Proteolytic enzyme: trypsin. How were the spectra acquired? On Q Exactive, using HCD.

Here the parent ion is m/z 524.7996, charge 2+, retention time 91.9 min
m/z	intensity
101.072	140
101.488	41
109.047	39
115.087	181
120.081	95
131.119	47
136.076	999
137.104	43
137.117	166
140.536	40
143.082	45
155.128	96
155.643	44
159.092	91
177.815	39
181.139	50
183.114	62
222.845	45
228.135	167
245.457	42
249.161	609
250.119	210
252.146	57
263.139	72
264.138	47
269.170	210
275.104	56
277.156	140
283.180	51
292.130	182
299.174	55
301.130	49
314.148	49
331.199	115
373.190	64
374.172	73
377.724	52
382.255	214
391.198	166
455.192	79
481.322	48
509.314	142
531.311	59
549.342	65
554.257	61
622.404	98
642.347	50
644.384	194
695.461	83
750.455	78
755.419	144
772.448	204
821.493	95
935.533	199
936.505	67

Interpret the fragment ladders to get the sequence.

The neutral mass calculated from the precursor m/z 524.7996 and charge 2+ is 1047.585 Da.

Starting from water plus a proton (19.018), the y series reads from the C-terminus:
y1 155.128: +136.110 = K(+8.01)
y2 269.170: +114.042 = N
y3 382.255: +113.085 = L/I
y4 481.322: +99.067 = V
y5 644.384: +163.062 = Y
y6 772.448: +128.064 = Q
Delta mass, final y ion to intact peptide (MH+): 276.14 = a gap that may be L/I + Y (this step gives no order)

From these steps alone: [276.14]QYVLNK[Label:13C(6)15N(2)]. Any L could be I.

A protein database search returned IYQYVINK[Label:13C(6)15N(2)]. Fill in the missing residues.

276.14 = IY (calculated 276.147)
Whole peptide: calculated 1047.584 Da, measured 1047.585.

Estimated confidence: 0.99
Annotation: 101.072 -> Q immonium | 136.076 -> Y immonium | 137.117 -> y1-H2O | 155.128 -> y1 | 228.135 -> int(IN) | 249.161 -> a2 | 252.146 -> y2-NH3 | 263.139 -> int(YV) | 264.138 -> int(YQ-CO) | 269.170 -> y2 | 277.156 -> b2 | 292.130 -> int(YQ) | 382.255 -> y3 | 391.198 -> int(QYV) | 455.192 -> int(YQY) | 481.322 -> y4 | 644.384 -> y5 | 755.419 -> y6-NH3 | 772.448 -> y6